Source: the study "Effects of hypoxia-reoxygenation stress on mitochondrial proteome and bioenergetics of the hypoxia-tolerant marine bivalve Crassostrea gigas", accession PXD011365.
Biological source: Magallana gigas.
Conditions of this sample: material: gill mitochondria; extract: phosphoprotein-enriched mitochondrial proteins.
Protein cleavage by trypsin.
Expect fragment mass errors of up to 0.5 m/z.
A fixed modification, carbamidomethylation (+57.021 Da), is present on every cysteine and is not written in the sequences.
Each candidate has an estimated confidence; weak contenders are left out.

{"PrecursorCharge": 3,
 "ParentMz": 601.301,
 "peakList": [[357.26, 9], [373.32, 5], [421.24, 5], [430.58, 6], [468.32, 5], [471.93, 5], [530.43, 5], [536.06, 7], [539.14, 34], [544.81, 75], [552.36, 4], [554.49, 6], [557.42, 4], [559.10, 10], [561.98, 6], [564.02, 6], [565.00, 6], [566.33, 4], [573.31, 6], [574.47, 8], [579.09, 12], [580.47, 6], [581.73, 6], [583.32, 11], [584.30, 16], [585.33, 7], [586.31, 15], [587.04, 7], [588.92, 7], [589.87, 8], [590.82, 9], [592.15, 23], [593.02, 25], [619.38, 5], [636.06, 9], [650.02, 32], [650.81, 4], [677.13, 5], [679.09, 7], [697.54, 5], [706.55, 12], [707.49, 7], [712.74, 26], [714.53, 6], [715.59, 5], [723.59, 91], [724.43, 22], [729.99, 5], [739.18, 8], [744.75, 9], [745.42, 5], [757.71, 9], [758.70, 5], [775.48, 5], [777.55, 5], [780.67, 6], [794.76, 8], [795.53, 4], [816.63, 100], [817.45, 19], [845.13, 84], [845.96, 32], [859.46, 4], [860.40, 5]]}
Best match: LGWFDIQDKDYVFR (firm, 99%)
Molecular formula: C86H120N20O23
Theoretical neutral mass: 1800.8835 Da
Explained intensity: 51%
Bonds covered: 8 of 13
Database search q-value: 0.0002
Precursor neutral mass: 1800.881 Da
Assignments: 357.26 = b(3), 421.24 = y(3), 544.81 = y(12) 3+, 583.32 = y(9)-H2O 2+, 584.30 = y(4), 585.33 = y(4) isotope, 592.15 = y(9) 2+, 619.38 = b(5), 650.02 = y(10) 2+, 723.59 = y(11) 2+, 816.63 = y(12) 2+, 845.13 = y(13) 2+, 860.40 = b(7)